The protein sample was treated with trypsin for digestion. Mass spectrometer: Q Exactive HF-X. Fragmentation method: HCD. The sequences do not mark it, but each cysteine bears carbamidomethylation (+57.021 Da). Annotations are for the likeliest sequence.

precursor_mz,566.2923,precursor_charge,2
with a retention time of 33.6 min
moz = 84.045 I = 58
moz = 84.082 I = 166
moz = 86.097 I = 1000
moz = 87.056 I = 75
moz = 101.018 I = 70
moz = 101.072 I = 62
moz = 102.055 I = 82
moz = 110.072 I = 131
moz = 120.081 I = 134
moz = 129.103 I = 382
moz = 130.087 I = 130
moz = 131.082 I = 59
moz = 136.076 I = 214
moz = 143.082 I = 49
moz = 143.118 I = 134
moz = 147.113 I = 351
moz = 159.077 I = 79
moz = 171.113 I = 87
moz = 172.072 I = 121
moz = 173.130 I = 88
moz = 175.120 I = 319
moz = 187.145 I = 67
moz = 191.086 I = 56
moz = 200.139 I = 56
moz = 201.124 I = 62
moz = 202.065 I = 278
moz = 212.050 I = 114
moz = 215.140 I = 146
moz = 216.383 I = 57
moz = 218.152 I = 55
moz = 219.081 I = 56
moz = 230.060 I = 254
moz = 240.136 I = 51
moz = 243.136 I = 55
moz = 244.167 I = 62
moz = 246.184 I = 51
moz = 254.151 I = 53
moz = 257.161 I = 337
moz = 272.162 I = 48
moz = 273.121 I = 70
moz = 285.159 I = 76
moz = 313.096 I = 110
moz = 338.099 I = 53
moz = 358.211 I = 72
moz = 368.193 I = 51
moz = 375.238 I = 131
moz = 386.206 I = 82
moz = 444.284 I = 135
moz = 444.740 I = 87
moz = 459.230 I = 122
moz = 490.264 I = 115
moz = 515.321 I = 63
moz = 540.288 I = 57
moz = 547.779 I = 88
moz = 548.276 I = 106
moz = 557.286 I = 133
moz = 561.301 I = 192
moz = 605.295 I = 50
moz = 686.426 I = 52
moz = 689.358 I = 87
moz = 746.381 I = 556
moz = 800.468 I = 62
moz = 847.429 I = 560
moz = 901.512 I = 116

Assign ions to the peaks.
- y1, 175.120
- y3, 375.238
- y4, 490.264
- y5, 561.301
- y6, 689.358
- y7, 746.381
- y8, 847.429
- b3, 172.072
- b4, 285.159
- b5, 386.206
- y3-17, 358.211
- b5-18, 368.193
- a2, 87.056
- a4, 257.161
- precursor-18^2+, 557.286
- internal-TG-28, 131.082
- internal-GL-28, 143.118
- internal-TG, 159.077
- internal-GL, 171.113
- internal-SI-28, 173.130
- internal-LT-28, 187.145
- internal-SI, 201.124
- internal-LT, 215.140
- internal-GLT-18, 254.151
- internal-GLT, 272.162
- Q-17 immonium, 84.045
- L/I immonium, 86.097
- Q immonium, 101.072

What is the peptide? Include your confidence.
{"GGGLTGQADSIR": "almost certain"}

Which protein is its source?
Small ribosomal subunit protein uS9c (rps9, D1J729), residues 80 to 91.